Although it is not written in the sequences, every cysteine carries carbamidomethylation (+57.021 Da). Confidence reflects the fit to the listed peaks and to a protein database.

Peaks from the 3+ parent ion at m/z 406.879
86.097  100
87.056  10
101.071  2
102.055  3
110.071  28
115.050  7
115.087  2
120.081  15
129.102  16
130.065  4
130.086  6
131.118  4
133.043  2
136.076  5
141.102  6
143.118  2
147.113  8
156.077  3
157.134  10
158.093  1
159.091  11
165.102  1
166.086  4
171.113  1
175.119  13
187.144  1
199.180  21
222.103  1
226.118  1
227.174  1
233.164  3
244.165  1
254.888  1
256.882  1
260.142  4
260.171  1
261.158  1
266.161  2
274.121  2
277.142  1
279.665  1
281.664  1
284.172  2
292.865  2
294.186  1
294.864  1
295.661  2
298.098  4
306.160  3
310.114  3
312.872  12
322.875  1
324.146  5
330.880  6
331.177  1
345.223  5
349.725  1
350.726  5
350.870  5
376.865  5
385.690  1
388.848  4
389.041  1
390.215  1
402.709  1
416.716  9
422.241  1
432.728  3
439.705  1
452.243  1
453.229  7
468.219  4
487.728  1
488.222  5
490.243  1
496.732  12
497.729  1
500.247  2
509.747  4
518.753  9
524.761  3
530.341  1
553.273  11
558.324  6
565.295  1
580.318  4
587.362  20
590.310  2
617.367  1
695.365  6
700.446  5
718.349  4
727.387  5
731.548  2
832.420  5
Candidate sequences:
1) ILCHK(gg)FMR	very strong, 99%
Modifications: a diglycine remnant of ubiquitin on K5
Matched intensity: 48%
Protein match: Actin-related protein 2/3 complex subunit 4 (Arpc4, P59999)
Position in protein: 85-92
Neutral mass: 1217.615 Da
Order not shown by the fragments: none
Fragment matches:
ion	m/z
imm L/I	86.097
imm H	110.071
imm F	120.081
imm C(cam)	133.043
y1-NH3	158.093
y1	175.119
a2	199.180
b2	227.174
internal-LC	274.121
internal-CH	298.098
y2	306.160
internal-K(gg)F	390.215
y5²⁺	416.716
y3	453.229
y6-NH3²⁺	488.222
y6²⁺	496.732
y7²⁺	553.273
y4	695.365
y5	832.420

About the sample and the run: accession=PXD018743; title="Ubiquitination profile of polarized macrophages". The analysed material came from Mus musculus. The study profiles protein ubiquitination in mouse macrophages polarized by different stimuli. Macrophages treated with PBS (control), LPS (pro-inflammatory) or IL-4 (alternative stimulation) were subjected to ubiquitin-remnant (K-ε-GG) peptide enrichment and label-free LC-MS/MS, one run per condition. Experimental condition: material: macrophages; treatment: interleukin-4; extract: K-ε-GG ubiquitin remnant peptide enrichment. Cleavage enzyme: trypsin. Spectra were recorded on Q Exactive using HCD fragmentation.